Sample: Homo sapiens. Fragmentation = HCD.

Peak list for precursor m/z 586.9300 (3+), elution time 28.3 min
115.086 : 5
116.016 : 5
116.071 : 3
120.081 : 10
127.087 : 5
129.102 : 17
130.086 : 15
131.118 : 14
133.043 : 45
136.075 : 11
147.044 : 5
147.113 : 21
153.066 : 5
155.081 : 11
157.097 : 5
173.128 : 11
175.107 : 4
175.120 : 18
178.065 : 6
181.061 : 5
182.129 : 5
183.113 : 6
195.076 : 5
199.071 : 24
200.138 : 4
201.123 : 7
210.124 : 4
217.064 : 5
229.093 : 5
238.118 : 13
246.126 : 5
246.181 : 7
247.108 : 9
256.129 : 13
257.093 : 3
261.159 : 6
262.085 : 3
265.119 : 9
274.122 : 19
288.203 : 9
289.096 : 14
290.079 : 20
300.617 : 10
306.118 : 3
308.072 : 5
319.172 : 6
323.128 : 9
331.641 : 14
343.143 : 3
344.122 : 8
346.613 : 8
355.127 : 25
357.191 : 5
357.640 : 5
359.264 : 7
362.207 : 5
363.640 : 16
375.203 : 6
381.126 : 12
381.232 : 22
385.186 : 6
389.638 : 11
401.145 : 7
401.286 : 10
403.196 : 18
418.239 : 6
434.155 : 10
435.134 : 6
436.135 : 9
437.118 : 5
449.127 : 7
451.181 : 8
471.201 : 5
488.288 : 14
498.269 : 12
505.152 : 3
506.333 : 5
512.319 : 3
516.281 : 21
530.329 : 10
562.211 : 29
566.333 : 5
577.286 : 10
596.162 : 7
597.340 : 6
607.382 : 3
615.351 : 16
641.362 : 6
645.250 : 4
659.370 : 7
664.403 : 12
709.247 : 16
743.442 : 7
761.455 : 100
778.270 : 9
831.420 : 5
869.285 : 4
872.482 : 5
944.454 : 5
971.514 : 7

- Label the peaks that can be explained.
  120.081 (imm. F), 129.102 (y1-H2O), 130.086 (y1-NH3), 133.043 (imm. C(cam)), 147.113 (y1), 238.118 (PGT-H2O internal), 246.126 (a2), 246.181 (y2), 256.129 (PGT internal), 274.122 (b2), 359.264 (y3), 362.207 (TFL internal), 381.232 (y7++), 403.196 (PGTF internal), 434.155 (b3), 436.135 (C(+57.02)QM(+15.99) internal), 437.118 (M(+15.99)C(+57.02)E internal), 449.127 (C(+57.02)C(+57.02)Q internal), 506.333 (y4), 516.281 (PGTFL internal), 562.211 (b4), 596.162 (C(+57.02)C(+57.02)QM(+15.99) internal), 607.382 (y5), 615.351 (PGTFLV internal), 645.250 (b5-CH4SO), 664.403 (y6), 709.247 (b5), 743.442 (y7-H2O), 761.455 (y7), 869.285 (b6), 872.482 (y8-H2O)

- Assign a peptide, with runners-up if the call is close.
  LC(+57.02)C(+57.02)QM(+15.99)C(+57.02)EPGTFLVK
Posterior probability: 0.99
Other candidates: -

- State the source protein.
  CD27 antigen (CD27, P26842), residues 38 to 51.

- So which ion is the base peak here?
  The peak at m/z 761.455 is y7: the last 7 residues (PGTFLVK), charge 1+.

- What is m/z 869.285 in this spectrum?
  Ion: b6. m/z: 869.285. Corresponds to the first 6 residues (LCCQMC), charge 1+.